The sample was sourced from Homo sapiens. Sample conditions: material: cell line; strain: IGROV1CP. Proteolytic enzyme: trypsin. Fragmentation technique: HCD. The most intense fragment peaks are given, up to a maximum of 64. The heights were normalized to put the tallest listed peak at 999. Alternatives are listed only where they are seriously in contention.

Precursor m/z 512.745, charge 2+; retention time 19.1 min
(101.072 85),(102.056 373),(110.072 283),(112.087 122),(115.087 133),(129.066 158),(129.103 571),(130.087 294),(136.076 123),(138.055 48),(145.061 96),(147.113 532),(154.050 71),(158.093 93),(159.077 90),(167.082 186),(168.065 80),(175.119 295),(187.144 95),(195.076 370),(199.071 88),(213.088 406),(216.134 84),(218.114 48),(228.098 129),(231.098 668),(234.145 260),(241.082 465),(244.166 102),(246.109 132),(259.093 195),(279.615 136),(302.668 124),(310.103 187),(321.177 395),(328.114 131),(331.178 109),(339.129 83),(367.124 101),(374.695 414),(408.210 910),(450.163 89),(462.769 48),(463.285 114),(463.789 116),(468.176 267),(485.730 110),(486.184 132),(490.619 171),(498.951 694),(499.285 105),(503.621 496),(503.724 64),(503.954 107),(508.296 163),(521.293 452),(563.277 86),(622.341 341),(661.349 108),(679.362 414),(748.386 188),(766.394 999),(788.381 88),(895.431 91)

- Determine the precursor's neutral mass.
  Neutral mass = 2 × (m/z − 1.00728) = 1023.475 Da.

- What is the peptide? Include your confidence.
  EESGTLSSSK (confidence 99%)

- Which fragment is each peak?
  147.113 -> y(1) +K, 234.145 -> y(2) +S, 321.177 -> y(3) +S, 408.210 -> y(4) +S, 521.293 -> y(5) +L, 622.341 -> y(6) +T, 679.362 -> y(7) +G, 766.394 -> y(8) +S, 895.431 -> y(9) +E, 259.093 -> b(2) +EE, 129.103 -> y(1)-H2O, 130.087 -> y(1)-NH3, 216.134 -> y(2)-H2O, 302.668 -> y(6)-H2O(2+), 661.349 -> y(7)-H2O, 331.178 -> y(7)-H2O(2+), 748.386 -> y(8)-H2O, 374.695 -> y(8)-H2O(2+), 241.082 -> b(2)-H2O, 328.114 -> b(3)-H2O, 486.184 -> b(5)-H2O, 102.056 -> a(1), 231.098 -> a(2), 145.061 -> int. SG, 159.077 -> int. GT, 228.098 -> int. SGT-H2O, 246.109 -> int. SGT